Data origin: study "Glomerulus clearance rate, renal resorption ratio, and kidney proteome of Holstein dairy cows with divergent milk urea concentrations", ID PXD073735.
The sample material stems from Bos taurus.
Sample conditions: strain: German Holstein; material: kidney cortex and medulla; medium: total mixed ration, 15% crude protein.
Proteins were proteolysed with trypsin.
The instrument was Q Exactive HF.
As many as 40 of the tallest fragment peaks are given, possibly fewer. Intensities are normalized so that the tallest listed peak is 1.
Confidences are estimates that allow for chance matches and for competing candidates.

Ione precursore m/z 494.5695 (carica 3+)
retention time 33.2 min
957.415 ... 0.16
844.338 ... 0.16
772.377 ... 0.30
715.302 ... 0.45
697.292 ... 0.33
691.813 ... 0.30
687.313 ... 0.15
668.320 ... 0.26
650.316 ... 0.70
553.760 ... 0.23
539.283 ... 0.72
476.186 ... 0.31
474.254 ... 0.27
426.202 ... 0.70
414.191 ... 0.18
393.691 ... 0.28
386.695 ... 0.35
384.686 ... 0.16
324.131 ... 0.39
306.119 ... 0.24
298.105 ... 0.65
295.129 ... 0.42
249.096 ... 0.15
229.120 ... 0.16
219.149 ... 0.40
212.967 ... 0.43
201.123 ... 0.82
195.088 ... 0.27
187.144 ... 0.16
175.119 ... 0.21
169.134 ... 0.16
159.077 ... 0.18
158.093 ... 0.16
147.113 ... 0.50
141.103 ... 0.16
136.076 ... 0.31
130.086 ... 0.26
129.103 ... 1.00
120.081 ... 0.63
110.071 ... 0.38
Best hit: VFEHDSVELKC[+47.9847]K
Chance of being right: 90%
Modifications: trioxidation on C11; Formula: C63H100N16O23S; Monoisotopic mass: 1480.6868 Da; Bonds covered: 8 of 11; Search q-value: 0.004; Protein: S-formylglutathione hydrolase (ESD, Q08E20); Neutral mass: 1480.687 Da
Fragment assignments: {"110.071": "immonium H", "120.081": "immonium F", "129.103": "y1-H2O+", "130.086": "y1-NH3+", "147.113": "y1+", "201.123": "internal VE-CO", "219.149": "a2+", "229.120": "internal VE", "298.105": "y2+", "426.202": "y3+", "539.283": "y4+", "553.760": "y9++", "650.316": "y5-H2O+", "668.320": "y5+", "691.813": "y11++", "697.292": "b6-H2O+", "715.302": "b6+"}